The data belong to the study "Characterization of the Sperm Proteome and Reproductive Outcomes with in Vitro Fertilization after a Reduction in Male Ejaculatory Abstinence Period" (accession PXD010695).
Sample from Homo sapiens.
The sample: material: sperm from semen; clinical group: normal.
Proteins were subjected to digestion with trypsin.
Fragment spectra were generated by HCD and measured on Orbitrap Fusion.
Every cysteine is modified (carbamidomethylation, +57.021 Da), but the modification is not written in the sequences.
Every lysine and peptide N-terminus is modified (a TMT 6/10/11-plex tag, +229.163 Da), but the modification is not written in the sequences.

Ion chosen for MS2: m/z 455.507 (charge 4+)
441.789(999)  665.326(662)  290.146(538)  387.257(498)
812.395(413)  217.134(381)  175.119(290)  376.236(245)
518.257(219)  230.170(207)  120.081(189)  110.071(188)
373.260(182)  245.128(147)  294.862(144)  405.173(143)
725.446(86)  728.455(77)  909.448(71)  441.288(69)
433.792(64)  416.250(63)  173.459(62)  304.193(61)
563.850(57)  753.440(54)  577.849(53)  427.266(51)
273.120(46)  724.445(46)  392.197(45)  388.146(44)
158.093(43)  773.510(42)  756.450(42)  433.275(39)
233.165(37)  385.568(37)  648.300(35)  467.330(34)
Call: WKHPFFLDDR
Probability correct: 99%
PTMs: only the fixed ones
Monoisotopic mass: 1817.9983 Da
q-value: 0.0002
Source protein: Acid ceramidase (ASAH1, Q13510)
Protein positions: 324-333
Observed mass: 1817.999 Da
Order taken from the database: none
Labelled peaks: 110.071 (H immonium), 120.081 (F immonium), 158.093 (y1-NH3+), 175.119 (y1+), 217.134 (int. PF-CO), 230.170 (cleaved tag), 245.128 (int. PF), 273.120 (y2-NH3+), 290.146 (y2+), 304.193 (b3+++), 385.568 (b5+++), 387.257 (b2++), 388.146 (y3-NH3+), 392.197 (int. PFF), 405.173 (y3+), 416.250 (b1+), 518.257 (y4+), 577.849 (b5++), 648.300 (y5-NH3+), 665.326 (y5+), 773.510 (b2+), 812.395 (y6+), 909.448 (y7+)